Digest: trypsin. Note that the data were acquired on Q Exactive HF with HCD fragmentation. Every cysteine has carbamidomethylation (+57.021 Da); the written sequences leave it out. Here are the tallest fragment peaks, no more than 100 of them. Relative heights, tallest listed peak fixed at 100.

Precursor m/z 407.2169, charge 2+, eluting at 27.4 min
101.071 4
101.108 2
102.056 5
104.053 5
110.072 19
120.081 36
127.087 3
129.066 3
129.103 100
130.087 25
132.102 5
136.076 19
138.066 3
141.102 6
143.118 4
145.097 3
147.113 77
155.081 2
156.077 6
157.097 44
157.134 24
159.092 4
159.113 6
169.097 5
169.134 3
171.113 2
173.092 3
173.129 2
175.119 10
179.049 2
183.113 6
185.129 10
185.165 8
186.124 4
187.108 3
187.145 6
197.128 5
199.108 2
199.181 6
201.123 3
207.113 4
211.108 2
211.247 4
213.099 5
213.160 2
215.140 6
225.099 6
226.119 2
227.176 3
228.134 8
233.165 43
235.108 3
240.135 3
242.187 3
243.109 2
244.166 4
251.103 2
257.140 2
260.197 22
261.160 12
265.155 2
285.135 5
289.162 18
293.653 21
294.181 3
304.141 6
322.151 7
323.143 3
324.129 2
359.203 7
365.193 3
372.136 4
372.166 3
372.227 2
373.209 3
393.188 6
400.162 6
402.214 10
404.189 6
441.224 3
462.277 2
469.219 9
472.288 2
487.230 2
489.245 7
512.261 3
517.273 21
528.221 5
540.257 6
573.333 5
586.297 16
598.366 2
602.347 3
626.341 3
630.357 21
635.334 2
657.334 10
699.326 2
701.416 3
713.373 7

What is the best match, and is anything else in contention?
GVAPSHFV (prob. 95%)

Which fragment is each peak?
y2 (265.155) | y3 (402.214) | y4 (489.245) | y5 (586.297) | y5^2 (293.653) | y6 (657.334) | b2 (157.097) | b3 (228.134) | a2 (129.103) | int. PSH-H2O (304.141) | int. PSH (322.151) | int. SHF (372.166) | int. APSH (393.188) | int. PSHF (469.219) | imm(H) (110.072) | imm(F) (120.081)

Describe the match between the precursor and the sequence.
The m/z calculates to 407.2163, so the error is +1.4 ppm.

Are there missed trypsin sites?
None.

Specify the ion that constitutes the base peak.
m/z 129.103 is identified as a2, representing the first 2 residues (GV), charge 1+, minus CO.